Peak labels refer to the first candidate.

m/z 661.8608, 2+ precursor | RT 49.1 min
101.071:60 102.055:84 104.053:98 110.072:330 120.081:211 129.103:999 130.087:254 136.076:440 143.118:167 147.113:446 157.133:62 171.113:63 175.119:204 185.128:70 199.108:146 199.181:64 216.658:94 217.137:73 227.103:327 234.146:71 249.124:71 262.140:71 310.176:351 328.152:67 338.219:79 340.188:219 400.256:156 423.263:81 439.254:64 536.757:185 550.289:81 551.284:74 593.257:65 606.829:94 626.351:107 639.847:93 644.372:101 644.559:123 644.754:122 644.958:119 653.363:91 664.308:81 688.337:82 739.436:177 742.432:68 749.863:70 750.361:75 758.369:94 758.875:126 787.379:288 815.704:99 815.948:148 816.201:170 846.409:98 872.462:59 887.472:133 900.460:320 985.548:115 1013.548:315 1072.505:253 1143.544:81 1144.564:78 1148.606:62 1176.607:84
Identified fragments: 101.071 immonium Q | 102.055 immonium E | 104.053 immonium M | 129.103 y1-H2O | 130.087 y1-NH3 | 136.076 immonium Y | 147.113 y1 | 310.176 y2 | 423.263 y3 | 787.379 b6 | 872.462 a7 | 900.460 b7 | 985.548 a8 | 1013.548 b8 | 1148.606 y9-H2O | 1176.607 b9
Likeliest peptide: RLQEMEILYK
Match probability: 90%
Precursor mass error: +0.5 ppm | Intensity explained: 42% | Bonds covered: 4 of 9 | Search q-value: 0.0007 | Source protein: Kinesin-like protein KIF1B (Kif1b, Q60575) | Location: 681-690 | Taxon: Mus musculus
Looks chimeric with: GIKTPEIVAPESAHAAFDK [z=3] - 171.113 b2 | 262.140 y2 | 400.256 b4 | 551.284 y5 | 626.351 b6 | 739.436 b7 | 846.409 y8 | 1072.505 y10 | 1143.544 y11

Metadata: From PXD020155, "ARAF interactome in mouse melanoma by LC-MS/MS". Biological source: Mus musculus. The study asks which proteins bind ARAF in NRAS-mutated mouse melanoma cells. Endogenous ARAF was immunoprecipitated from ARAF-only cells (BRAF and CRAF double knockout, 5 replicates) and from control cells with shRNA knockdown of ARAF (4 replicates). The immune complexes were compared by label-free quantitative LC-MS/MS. Sample conditions: strain: NRAS-mutated mouse melanoma cells; material: cultured melanoma cells; medium: HAM F-12 with 10% fetal bovine serum; extract: anti-ARAF immunoprecipitation, on-bead tryptic digest. enzyme=trypsin. Acquisition: HCD on Q Exactive HF-X.